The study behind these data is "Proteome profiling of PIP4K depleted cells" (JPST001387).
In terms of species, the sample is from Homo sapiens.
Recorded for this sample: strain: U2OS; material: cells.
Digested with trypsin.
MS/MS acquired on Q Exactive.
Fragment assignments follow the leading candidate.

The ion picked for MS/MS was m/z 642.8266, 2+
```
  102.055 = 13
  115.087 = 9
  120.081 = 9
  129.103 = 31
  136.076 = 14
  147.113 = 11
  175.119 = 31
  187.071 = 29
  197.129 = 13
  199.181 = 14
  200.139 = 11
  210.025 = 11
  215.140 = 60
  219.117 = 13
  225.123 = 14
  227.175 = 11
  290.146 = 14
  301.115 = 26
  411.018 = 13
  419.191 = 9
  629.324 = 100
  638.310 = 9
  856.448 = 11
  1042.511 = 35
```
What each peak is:
175.119: y1 +R
290.146: y2 +D
419.191: y3 +E
629.324: y5 +PI
856.448: y7 +NL
1042.511: y9 +GE
225.123: b2-18
638.310: b6-18
102.055: a1
215.140: a2
187.071: internal GE
301.115: internal GEN
Sequence: ELGENLPIEDR (confidence 99%)
Formula: C54H89N15O21
Precursor mass error: +2.3 ppm
Intensity explained: 69%
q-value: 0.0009
Protein match: Serine/threonine-protein phosphatase 2A 65 kDa regulatory subunit A beta isoform (PPP2R1B, P30154)
Species: Homo sapiens